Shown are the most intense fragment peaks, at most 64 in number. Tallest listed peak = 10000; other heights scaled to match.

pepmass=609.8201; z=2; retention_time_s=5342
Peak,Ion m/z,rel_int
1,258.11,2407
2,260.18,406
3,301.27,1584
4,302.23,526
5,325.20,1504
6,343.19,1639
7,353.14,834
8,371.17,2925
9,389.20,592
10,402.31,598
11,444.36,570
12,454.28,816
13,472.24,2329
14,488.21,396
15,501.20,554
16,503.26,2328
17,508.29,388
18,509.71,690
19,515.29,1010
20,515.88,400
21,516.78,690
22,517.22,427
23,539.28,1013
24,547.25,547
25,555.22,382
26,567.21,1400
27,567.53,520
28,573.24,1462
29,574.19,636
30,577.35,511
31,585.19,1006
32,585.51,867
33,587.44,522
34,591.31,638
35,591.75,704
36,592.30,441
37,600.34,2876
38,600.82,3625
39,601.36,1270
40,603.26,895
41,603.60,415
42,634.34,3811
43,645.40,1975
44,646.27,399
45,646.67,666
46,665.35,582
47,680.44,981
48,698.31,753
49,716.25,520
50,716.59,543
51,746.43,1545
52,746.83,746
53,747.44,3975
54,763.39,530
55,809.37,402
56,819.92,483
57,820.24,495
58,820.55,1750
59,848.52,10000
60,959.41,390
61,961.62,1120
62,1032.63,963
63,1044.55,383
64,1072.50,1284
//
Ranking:
1. ADAITIMNEIK 99%
PTMs: none
Elemental formula: C52H91N13O18S
Calculated mass: 1217.6326 Da
Intensity explained: 55%
Backbone bonds with an ion: 9 of 10
Protein match: Peptidyl-prolyl cis-trans isomerase (AB1Y20_001426, A0AB34K8P3)
Protein positions: 64-74
Taxon: Prymnesium parvum
Order not fixed by the main ion series: A1-D2
Fragment assignments:
258.11	b3
260.18	y2
343.19	a4
353.14	b4-18
371.17	b4
389.20	y3
454.28	b5-18
472.24	b5
503.26	y4
516.78	y9^2
585.19	b6
600.82	prec-18^2
634.34	y5
698.31	b7-18
716.25	b7
747.44	y6
848.52	y7
959.41	b9
961.62	y8
1032.63	y9
1044.55	a10
1072.50	b10

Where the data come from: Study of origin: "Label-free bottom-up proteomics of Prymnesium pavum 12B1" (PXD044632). Material from Prymnesium parvum was analysed. Experimental condition: strain: 12B1; material: lyophilized cell pellet; extract: tryptic peptides (urea/SDS lysate). Digestion: trypsin. Spectra from Orbitrap Fusion, fragmentation method CID. The fragment scans are low resolution (about ±0.5 m/z).